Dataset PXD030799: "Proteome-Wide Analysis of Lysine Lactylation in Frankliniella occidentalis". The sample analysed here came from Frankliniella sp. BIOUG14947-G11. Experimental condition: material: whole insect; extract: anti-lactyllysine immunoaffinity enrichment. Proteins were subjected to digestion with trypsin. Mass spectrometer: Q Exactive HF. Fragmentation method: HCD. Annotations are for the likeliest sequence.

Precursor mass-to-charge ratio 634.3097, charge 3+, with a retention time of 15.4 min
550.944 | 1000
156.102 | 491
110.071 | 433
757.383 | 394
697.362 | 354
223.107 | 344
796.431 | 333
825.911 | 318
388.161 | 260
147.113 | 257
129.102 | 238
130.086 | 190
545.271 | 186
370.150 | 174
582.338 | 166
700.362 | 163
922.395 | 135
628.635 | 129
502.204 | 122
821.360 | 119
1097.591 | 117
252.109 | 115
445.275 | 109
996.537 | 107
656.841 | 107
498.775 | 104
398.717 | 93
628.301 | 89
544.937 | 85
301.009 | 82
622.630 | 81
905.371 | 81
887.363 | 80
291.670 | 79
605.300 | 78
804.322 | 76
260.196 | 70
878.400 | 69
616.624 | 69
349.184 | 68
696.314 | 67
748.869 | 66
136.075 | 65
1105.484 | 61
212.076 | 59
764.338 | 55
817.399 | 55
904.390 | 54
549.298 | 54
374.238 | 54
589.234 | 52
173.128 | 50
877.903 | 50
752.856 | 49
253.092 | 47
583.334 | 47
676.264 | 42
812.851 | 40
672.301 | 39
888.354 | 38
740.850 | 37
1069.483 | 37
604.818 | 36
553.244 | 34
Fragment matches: y1 147.113 | y2 260.196 | y3 374.238 | y4 445.275 | y5 582.338 | y5^2+ 291.670 | y6 697.362 | y6^2+ 349.184 | y7 796.431 | y7^2+ 398.717 | y8 996.537 | y8^2+ 498.775 | y9 1097.591 | y9^2+ 549.298 | y11^2+ 656.841 | y12^2+ 700.362 | y13^2+ 757.383 | y14^2+ 825.911 | y14^3+ 550.944 | y15^3+ 605.300 | b3 388.161 | b4 502.204 | b5 589.234 | b6 676.264 | b7 804.322 | b8 905.371 | b9 1105.484 | b9^2+ 553.244 | b13^2+ 764.338 | b14^2+ 821.360 | b15^2+ 877.903 | y1-H2O 129.102 | y1-NH3 130.086 | y10-NH3^2+ 604.818 | y13-NH3^2+ 748.869 | y14-NH3^2+ 817.399 | b3-H2O 370.150 | b8-H2O 887.363 | b8-NH3 888.354 | b14-NH3^2+ 812.851 | a2 223.107 | prec-H2O^3+ 628.301 | prec-NH3^3+ 628.635 | HN internal 252.109 | DH internal 253.092 | imm. H 110.071 | imm. Y 136.075 | b15^2+ isotope 878.400
Candidates:
1) SYHNSSQTK[Lactyl]VDHANLK (90%)
Elemental formula: C80H125N25O29
Monoisotopic mass: 1899.9075 Da
Explained intensity: 82%
Bond coverage: 15 of 15
Residues the ladder does not order: none